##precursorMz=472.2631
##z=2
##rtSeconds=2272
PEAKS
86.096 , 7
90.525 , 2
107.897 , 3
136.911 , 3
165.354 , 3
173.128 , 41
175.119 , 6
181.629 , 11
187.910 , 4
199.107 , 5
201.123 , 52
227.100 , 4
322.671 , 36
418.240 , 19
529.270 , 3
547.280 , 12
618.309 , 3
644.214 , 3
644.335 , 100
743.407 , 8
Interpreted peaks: y1 +R at 175.119; y4 +SGV at 418.240; y5 +E at 547.280; y6 +P at 644.335; y6^2+ at 322.671; y7 +V at 743.407; b2 +SL at 201.123; y5-H2O at 529.270; a2 at 173.128; internal PE-CO at 199.107; internal PE at 227.100; immonium L/I at 86.096
Candidate sequences: {"SLVPESGVR": "firm"}
Backbone bonds with an ion: 5 of 8
Measured neutral mass: 942.512 Da
Peptide ends: one end was not made by the enzyme
Order not fixed by the main ion series: S1-L2, S6-V8

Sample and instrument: The biological material was derived from Arabidopsis thaliana. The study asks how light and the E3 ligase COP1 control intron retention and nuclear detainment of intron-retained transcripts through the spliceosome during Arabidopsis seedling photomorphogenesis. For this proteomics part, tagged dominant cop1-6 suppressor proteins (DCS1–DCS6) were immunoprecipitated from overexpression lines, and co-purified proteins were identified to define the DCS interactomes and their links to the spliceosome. Conditions of this sample: genotype: DCS1 overexpression (YFP tag); treatment: immunoprecipitation bait DCS1 (YFP tag). Protein cleavage by trypsin. The peptide ions were fragmented by HCD; the mass spectrometer was Orbitrap Fusion.